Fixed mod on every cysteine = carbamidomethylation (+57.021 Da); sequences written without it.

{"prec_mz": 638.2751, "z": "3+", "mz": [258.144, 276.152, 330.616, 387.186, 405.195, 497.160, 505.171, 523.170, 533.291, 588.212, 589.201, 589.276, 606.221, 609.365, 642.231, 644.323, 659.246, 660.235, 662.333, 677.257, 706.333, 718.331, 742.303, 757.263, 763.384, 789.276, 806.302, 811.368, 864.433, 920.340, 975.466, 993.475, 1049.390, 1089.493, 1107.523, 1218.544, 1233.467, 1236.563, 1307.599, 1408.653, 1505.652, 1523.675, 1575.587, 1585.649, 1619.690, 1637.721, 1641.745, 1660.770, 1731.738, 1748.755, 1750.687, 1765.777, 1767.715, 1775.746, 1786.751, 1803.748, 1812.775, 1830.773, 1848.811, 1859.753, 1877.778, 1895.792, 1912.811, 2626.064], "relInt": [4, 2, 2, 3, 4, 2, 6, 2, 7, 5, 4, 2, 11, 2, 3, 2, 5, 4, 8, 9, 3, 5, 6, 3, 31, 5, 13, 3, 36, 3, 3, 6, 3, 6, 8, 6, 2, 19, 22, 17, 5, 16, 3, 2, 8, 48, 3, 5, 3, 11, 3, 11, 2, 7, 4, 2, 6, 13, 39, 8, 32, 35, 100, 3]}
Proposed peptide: M(ox)QNDTAENETTEKEEK (0.99)
Mods: oxidation on M1; Formula: C74H121N21O36S; Precursor error: +1.6 ppm; Intensity explained: 70%; Bond coverage: 14 of 15; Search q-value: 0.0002; Protein: Caldesmon (CALD1, Q05682); Measured neutral mass: 1911.803 Da
Peak labels: 276.152 y2; 405.195 y3; 533.291 y4; 662.333 y5; 763.384 y6; 864.433 y7; 993.475 y8; 1107.523 y9; 1236.563 y10; 1307.599 y11; 1408.653 y12; 1523.675 y13; 1637.721 y14; 1765.777 y15; 505.171 b4; 606.221 b5; 677.257 b6; 806.302 b7; 920.340 b8; 1049.390 b9; 258.144 y2-H2O; 387.186 y3-H2O; 644.323 y5-H2O; 975.466 y8-H2O; 1089.493 y9-H2O; 1218.544 y10-H2O; 1505.652 y13-H2O; 1619.690 y14-H2O; 1748.755 y15-NH3; 588.212 b5-H2O; 589.201 b5-NH3; 659.246 b6-H2O; 660.235 b6-NH3; 742.303 b7-CH4SO; 789.276 b7-NH3; 1233.467 b11-H2O; 1912.811 parent

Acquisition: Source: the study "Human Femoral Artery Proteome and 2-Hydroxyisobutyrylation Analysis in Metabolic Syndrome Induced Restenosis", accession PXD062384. Taxon: Homo sapiens. The sample was digested using trypsin. Note that the instrument was timsTOF Pro. The software merged each recognised isotope cluster into one peak at charge 1.